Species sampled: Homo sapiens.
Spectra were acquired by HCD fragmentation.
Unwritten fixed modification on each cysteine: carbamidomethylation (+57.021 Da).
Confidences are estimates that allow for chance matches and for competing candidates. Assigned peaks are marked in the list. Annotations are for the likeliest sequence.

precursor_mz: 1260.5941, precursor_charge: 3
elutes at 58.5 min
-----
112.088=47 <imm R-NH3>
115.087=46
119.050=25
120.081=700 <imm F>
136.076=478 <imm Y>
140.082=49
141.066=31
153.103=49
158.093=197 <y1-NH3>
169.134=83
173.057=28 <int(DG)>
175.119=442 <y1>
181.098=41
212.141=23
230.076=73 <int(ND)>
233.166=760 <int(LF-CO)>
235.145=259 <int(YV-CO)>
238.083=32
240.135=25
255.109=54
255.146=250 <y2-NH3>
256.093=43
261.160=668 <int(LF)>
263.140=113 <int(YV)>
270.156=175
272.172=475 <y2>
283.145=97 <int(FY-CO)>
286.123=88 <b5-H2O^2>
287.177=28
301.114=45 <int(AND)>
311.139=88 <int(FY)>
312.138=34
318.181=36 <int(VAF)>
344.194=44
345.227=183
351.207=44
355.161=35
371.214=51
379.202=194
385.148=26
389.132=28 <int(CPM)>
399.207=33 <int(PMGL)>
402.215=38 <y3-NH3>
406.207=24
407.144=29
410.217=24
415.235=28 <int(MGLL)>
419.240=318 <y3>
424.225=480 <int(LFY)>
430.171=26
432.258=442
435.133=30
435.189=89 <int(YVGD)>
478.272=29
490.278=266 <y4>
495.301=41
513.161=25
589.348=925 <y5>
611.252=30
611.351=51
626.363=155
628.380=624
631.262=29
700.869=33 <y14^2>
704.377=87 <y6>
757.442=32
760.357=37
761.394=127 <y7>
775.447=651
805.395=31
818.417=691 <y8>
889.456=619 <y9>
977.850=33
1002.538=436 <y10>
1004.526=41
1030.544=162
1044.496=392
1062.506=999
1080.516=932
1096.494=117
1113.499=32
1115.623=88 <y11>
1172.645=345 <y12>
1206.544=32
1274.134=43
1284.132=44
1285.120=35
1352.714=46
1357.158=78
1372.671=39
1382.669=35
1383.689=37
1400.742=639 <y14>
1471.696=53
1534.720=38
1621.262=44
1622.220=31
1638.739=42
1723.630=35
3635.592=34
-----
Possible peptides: {"[Carbamyl]-HDGVHFERLFYVGDGANDFCPMGLLAGGDVAFPR": "probable, 90%"}
Modifications: carbamylation on the N-terminus
Formula: C169H243N47O49S2
Intensity explained: 59%
Protein match: Phosphoethanolamine/phosphocholine phosphatase (PHOSPHO1, Q8TCT1)
Protein positions: 190-223
Organism: Homo sapiens
Observed mass: 3778.760 Da
Residues whose order the peaks leave open: H1-C20, P21-M22